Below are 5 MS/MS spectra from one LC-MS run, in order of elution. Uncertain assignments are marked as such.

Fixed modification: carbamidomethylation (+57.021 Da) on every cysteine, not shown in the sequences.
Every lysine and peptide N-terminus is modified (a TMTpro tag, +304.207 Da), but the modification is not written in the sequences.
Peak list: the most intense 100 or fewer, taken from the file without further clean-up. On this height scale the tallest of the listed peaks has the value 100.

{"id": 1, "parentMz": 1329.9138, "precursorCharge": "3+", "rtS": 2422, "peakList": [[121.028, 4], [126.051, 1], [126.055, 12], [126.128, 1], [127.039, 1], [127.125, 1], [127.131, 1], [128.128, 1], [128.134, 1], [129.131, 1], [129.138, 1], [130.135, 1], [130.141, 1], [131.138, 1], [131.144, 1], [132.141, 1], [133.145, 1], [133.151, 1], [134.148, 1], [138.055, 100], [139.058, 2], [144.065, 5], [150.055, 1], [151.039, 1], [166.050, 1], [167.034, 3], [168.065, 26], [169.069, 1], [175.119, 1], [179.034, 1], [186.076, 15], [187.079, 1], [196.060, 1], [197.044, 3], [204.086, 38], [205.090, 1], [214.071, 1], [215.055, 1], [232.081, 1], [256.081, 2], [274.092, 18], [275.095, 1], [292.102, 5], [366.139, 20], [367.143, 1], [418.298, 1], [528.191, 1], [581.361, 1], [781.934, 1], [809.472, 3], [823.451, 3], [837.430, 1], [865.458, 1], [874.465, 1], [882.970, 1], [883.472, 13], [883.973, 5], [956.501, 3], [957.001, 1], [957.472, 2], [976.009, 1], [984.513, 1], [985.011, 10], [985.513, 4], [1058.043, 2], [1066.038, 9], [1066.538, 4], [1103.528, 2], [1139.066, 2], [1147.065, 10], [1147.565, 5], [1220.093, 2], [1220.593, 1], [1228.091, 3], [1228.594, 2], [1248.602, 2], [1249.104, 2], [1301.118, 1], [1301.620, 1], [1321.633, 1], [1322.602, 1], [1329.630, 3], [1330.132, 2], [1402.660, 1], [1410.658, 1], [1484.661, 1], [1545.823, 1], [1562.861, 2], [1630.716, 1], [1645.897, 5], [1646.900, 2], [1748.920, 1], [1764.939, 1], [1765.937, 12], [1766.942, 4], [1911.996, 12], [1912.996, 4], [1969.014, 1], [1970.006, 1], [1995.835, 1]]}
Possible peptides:
* LYLDHNN[Glycan:HexNAc5Hex6Fuc1NeuAc1]LTR, 0.90
Peak labels: tag reporter 126.128, tag reporter 127.125, tag reporter 127.131, tag reporter 128.128, tag reporter 128.134, tag reporter 129.131, tag reporter 129.138, tag reporter 130.135, tag reporter 130.141, tag reporter 131.138, tag reporter 131.144, tag reporter 132.141, tag reporter 133.145, tag reporter 133.151, tag reporter 134.148, ox HexNAc fragment 138.055, ox HexNAc fragment iso1 139.058, ox HexNAc fragment 144.065, ox HexNAc-2H2O 168.065, ox HexNAc-2H2O iso1 169.069, ox HexNAc-H2O 186.076, ox HexNAc-H2O iso1 187.079, ox HexNAc 204.086, ox HexNAc iso1 205.090, ox NeuAc-H2O 274.092, ox NeuAc-H2O iso1 275.095, ox NeuAc 292.102, ox HexHexNAc 366.139, ox HexHexNAc iso1 367.143, b1 418.298, Y0^2 781.934, b4 809.472, Y1^2 883.472, Y1^2 iso1 883.973, Y1+Fuc^2 956.501, Y1+Fuc^2 iso1 957.001, Y2^2 985.011, Y2^2 iso1 985.513, Y2+Fuc^2 1058.043, Y3^2 1066.038, Y3^2 iso1 1066.538, Y4^2 1147.065, Y4^2 iso1 1147.565, Y5^2 1228.091, Y5^2 iso1 1228.594, Y0 1562.861, Y1 1765.937, Y1 iso1 1766.942, Y1+Fuc 1911.996, Y1+Fuc iso1 1912.996, Y2 1969.014, Y2 iso1 1970.006

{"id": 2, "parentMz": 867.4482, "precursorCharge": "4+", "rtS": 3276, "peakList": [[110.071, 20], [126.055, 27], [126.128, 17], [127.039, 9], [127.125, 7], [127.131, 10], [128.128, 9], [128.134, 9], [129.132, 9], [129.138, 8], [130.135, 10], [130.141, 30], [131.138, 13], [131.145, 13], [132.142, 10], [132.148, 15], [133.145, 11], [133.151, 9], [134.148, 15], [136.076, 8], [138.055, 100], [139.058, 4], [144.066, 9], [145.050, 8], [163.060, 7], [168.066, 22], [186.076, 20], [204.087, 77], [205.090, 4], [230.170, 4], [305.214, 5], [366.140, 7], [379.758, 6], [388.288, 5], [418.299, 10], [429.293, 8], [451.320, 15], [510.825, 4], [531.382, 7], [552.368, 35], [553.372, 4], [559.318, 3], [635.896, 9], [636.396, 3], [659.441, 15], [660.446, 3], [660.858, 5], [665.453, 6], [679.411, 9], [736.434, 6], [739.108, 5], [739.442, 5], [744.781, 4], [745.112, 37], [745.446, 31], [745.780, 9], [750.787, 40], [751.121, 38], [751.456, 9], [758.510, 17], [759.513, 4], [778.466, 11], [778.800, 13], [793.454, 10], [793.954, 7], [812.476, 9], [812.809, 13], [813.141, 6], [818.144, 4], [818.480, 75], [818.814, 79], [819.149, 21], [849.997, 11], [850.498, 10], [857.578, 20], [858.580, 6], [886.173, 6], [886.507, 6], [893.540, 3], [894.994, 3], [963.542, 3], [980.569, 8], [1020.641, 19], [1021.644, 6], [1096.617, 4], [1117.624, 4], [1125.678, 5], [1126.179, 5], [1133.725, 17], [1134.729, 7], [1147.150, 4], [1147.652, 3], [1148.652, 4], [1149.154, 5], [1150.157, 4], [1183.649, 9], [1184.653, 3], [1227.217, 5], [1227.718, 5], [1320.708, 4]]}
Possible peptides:
* LLQVVYLHSNN[Glycan:HexNAc2Hex5]ITK, 0.90
Peak labels: Imm-H 110.071, tag reporter 126.128, tag reporter 127.125, tag reporter 127.131, tag reporter 128.128, tag reporter 128.134, tag reporter 129.132, tag reporter 129.138, tag reporter 130.135, tag reporter 130.141, tag reporter 131.138, tag reporter 131.145, tag reporter 132.142, tag reporter 132.148, tag reporter 133.145, tag reporter 133.151, tag reporter 134.148, Imm-Y 136.076, ox HexNAc fragment 138.055, ox HexNAc fragment iso1 139.058, ox HexNAc fragment 144.066, ox HexNAc-2H2O 168.066, ox HexNAc-H2O 186.076, ox HexNAc 204.087, ox HexNAc iso1 205.090, intact tag 305.214, ox HexHexNAc 366.140, b1 418.299, y1 451.320, b2 531.382, y2 552.368, y2 iso1 553.372, y7^2 559.318, b8^2 635.896, b8^2 iso1 636.396, b3 659.441, b3 iso1 660.446, y3 665.453, b9^2 679.411, b10^2 736.434, Y0^3 750.787, Y0^3 iso1 751.121, Y0^3 iso2 751.456, b4 758.510, b4 iso1 759.513, b11^2 793.454, b11^2 iso1 793.954, Y1^3 818.480, Y1^3 iso1 818.814, Y1^3 iso2 819.149, b12^2 849.997, b12^2 iso1 850.498, b5 857.578, b5 iso1 858.580, Y2^3 886.173, Y2^3 iso1 886.507, y5 893.540, y6-NH3 963.542, y6 980.569, b6 1020.641, b6 iso1 1021.644, y7 1117.624, Y0^2 1125.678, Y0^2 iso1 1126.179, b7 1133.725, b7 iso1 1134.729, Y1^2 1227.217, Y1^2 iso1 1227.718

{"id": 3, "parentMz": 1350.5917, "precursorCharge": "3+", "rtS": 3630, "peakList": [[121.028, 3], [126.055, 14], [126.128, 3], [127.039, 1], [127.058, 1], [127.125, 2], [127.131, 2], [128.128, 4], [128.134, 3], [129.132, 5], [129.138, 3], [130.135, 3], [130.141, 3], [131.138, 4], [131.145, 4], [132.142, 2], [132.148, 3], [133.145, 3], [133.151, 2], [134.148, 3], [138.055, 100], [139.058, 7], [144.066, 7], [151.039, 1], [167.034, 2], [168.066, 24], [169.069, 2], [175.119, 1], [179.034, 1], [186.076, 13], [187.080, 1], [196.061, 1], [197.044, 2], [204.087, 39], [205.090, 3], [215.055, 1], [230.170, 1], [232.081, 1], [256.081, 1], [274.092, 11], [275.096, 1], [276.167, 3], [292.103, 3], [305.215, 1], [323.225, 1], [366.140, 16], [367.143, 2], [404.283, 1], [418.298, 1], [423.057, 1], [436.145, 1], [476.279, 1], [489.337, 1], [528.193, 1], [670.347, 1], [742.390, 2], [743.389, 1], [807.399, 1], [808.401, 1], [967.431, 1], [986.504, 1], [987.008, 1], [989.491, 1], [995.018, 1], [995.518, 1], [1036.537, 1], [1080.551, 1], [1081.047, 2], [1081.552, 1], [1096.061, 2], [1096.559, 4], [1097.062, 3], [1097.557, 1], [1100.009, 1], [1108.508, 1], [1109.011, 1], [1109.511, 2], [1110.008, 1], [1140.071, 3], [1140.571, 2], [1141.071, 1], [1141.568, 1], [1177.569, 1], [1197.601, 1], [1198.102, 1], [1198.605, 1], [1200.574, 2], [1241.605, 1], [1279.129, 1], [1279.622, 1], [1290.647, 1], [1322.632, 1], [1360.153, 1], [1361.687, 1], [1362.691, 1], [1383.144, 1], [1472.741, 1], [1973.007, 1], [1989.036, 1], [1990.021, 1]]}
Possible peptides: no reliable match

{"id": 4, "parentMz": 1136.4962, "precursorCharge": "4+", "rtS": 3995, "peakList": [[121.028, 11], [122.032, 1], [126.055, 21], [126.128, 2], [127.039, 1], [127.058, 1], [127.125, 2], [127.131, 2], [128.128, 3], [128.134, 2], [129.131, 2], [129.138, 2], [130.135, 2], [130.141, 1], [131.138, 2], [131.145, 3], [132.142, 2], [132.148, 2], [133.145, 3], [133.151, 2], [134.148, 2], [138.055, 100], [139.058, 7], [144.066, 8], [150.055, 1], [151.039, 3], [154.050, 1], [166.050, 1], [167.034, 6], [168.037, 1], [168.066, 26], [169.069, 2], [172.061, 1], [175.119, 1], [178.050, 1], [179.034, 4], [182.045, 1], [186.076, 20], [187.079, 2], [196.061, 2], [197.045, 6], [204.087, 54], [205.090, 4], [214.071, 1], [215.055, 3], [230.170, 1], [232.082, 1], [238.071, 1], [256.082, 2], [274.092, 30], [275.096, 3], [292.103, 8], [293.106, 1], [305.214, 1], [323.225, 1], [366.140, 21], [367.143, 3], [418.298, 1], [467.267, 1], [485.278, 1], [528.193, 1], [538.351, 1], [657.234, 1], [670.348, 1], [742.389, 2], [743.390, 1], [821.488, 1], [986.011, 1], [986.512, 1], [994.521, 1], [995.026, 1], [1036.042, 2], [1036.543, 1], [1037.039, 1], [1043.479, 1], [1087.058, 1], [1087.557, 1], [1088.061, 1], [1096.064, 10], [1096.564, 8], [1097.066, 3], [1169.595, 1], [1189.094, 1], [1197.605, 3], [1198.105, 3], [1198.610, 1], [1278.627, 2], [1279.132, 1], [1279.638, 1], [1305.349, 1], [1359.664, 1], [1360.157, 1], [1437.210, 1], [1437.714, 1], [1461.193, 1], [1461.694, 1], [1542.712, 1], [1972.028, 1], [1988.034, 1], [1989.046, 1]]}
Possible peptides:
* LANLTQGEDQYYLR plus an N-glycan near 2555 Da; its composition is open, 0.90
Peak labels: tag reporter 126.128, tag reporter 127.125, tag reporter 127.131, tag reporter 128.128, tag reporter 128.134, tag reporter 129.131, tag reporter 129.138, tag reporter 130.135, tag reporter 130.141, tag reporter 131.138, tag reporter 131.145, tag reporter 132.142, tag reporter 132.148, tag reporter 133.145, tag reporter 133.151, tag reporter 134.148, ox HexNAc fragment 138.055, ox HexNAc fragment iso1 139.058, ox HexNAc fragment 144.066, ox HexNAc-2H2O 168.066, ox HexNAc-2H2O iso1 169.069, y1 175.119, ox HexNAc-H2O 186.076, ox HexNAc-H2O iso1 187.079, ox HexNAc 204.087, ox HexNAc iso1 205.090, ox NeuAc-H2O 274.092, ox NeuAc-H2O iso1 275.096, ox NeuAc 292.103, ox NeuAc iso1 293.106, intact tag 305.214, ox HexHexNAc 366.140, ox HexHexNAc iso1 367.143, b1 418.298, ox Hex2HexNAc 528.193, ox HexHexNAcNeuAc 657.234, y5 742.389, y5 iso1 743.390, Y1^2 1096.064, Y1^2 iso1 1096.564, Y1^2 iso2 1097.066, Y2^2 1197.605, Y2^2 iso1 1198.105, Y2^2 iso2 1198.610, Y3^2 1278.627, Y3^2 iso1 1279.132, Y3^2 iso2 1279.638, Y4^2 1359.664, Y4^2 iso1 1360.157, Y0 1988.034, Y0 iso1 1989.046

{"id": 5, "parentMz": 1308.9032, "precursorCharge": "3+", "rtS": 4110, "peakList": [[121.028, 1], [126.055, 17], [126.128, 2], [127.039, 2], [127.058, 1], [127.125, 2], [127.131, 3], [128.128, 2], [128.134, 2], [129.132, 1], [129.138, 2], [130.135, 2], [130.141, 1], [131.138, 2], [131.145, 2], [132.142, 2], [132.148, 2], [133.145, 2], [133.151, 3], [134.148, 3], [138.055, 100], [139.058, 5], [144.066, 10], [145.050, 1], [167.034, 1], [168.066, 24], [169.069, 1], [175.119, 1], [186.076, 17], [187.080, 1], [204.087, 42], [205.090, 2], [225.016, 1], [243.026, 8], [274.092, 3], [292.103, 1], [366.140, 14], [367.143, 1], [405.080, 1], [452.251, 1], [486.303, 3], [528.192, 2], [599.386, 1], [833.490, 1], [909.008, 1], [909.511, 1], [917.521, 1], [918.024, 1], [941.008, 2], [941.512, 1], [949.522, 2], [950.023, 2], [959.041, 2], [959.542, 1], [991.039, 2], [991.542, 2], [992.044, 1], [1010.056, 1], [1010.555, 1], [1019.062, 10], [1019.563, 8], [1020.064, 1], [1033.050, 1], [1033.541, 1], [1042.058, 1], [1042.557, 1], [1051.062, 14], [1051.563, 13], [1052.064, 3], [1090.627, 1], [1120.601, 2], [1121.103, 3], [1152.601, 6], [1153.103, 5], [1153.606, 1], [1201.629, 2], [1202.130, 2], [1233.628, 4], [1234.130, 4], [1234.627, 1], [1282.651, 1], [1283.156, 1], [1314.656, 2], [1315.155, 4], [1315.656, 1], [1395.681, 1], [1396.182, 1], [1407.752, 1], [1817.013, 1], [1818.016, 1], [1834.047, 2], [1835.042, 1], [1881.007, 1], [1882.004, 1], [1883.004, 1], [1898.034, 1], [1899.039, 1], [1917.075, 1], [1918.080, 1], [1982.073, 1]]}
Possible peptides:
* M[Oxidation]IENGSLSFLPTLR carrying about 2027 Da of N-glycan of unsettled composition, 0.90
Peak labels: tag reporter 126.128, tag reporter 127.125, tag reporter 127.131, tag reporter 128.128, tag reporter 128.134, tag reporter 129.132, tag reporter 129.138, tag reporter 130.135, tag reporter 130.141, tag reporter 131.138, tag reporter 131.145, tag reporter 132.142, tag reporter 132.148, tag reporter 133.145, tag reporter 133.151, tag reporter 134.148, ox HexNAc fragment 138.055, ox HexNAc fragment iso1 139.058, ox HexNAc fragment 144.066, ox HexNAc-2H2O 168.066, ox HexNAc-2H2O iso1 169.069, y1 175.119, ox HexNAc-H2O 186.076, ox HexNAc-H2O iso1 187.080, ox HexNAc 204.087, ox HexNAc iso1 205.090, ox HexHexNAc 366.140, ox HexHexNAc iso1 367.143, y4 486.303, ox Hex2HexNAc 528.192, Y0^2 949.522, Y0^2 iso1 950.023, Y1^2 1051.062, Y1^2 iso1 1051.563, Y1^2 iso2 1052.064, b8 1152.601, b8 iso1 1153.606, Y3^2 1233.628, Y3^2 iso1 1234.130, Y3^2 iso2 1234.627, Y4^2 1314.656, Y4^2 iso1 1315.155, Y4^2 iso2 1315.656, Y5^2 1395.681, Y5^2 iso1 1396.182, Y0 1898.034, Y0 iso1 1899.039

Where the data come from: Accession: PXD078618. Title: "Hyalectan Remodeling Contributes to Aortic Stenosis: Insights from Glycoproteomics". Sample species: Homo sapiens. Guanidine HCl extracts of valve leaflets; reduction, alkylation, trypsin/LysC digestion, C18 cleanup, TMTpro 16plex labelling, HILIC-Z glycopeptide enrichment into 16 fractions; nanoLC C18 on Orbitrap Ascend with HCD-alt-EThcD. The protease here was trypsin. The mass spectrometer used was Orbitrap Ascend, with HCD as the fragmentation method.